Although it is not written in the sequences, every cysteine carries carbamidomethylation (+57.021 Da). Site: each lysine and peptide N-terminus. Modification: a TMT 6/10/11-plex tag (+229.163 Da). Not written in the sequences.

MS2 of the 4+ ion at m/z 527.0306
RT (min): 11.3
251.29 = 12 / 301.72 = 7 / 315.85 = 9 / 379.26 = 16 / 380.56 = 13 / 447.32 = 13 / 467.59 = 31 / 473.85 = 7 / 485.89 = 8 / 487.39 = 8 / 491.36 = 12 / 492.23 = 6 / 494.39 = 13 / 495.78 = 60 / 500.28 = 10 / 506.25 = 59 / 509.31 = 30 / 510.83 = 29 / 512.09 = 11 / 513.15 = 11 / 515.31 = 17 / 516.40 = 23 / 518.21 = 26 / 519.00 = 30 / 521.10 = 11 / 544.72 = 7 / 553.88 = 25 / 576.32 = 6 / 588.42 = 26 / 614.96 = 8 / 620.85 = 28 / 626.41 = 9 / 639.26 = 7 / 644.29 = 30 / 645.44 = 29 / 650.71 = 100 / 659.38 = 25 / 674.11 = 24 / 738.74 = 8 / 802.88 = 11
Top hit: RDEEGNEIKESNAR (98%)
Modifications: only the fixed ones
Precursor mass error: +0.9 ppm
Bonds covered: 9 of 13
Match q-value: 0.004
Observed mass: 2104.093 Da
Residues the ladder does not order: R1-D2, G5-N6, E7-I8, S11-N12
Peaks accounted for: 251.29 = b2^2+ | 315.85 = b3^2+ | 447.32 = y4 | 467.59 = y6^2+ | 510.83 = b9^3+ | 553.88 = b10^3+ | 576.32 = y5 | 588.42 = y8^2+ | 620.85 = b12^3+ | 644.29 = b13^3+ | 674.11 = y10^2+ | 738.74 = y11^2+ | 802.88 = y12^2+

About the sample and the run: Source species: Homo sapiens. Conditions of this sample: run type: fraction series; material: hiPSC-derived pancreatic endocrine cells and adult pancreatic islets (mixed in TMT pool); extract: basic pH reversed-phase peptide fraction. Protein cleavage by trypsin. Acquisition: CID on Orbitrap Fusion. Fragment m/z values are accurate only to about 0.5.